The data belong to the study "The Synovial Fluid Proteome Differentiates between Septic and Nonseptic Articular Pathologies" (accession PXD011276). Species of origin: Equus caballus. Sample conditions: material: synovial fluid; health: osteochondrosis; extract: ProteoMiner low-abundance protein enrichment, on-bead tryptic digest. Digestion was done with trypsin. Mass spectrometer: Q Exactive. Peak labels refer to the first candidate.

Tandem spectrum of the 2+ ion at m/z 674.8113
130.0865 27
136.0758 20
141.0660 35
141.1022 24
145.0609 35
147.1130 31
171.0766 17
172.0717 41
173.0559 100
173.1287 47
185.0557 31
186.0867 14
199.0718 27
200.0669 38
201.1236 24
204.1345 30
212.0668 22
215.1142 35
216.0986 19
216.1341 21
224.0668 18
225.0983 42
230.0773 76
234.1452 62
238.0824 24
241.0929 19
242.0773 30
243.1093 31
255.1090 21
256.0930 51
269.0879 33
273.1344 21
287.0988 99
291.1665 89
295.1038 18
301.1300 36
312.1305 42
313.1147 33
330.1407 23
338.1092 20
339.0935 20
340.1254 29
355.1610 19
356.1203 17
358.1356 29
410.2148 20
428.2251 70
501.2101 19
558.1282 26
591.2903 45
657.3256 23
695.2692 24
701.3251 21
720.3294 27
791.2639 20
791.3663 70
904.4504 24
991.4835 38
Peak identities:
147.1130	y1+ +K
234.1452	y2+ +S
428.2251	y3+ +H(cam)
591.2903	y4+ +Y
720.3294	y5+ +E
791.3663	y6+ +A
904.4504	y7+ +L
991.4835	y8+ +S
173.0559	b2+ +DG
230.0773	b3+ +G
287.0988	b4+ +G
358.1356	b5+ +A
130.0865	y1-NH3+
216.1341	y2-H2O+
410.2148	y3-H2O+
212.0668	b3-H2O+
269.0879	b4-H2O+
340.1254	b5-H2O+
145.0609	a2+
330.1407	a5+
172.0717	int GGG
173.1287	int SL-CO
186.0867	int GGA
201.1236	int SL
216.0986	int GAS
243.1093	int GGGA
136.0758	Y immonium
Plausible peptides:
1) DGGGASLAEYH(cam)SK (75%)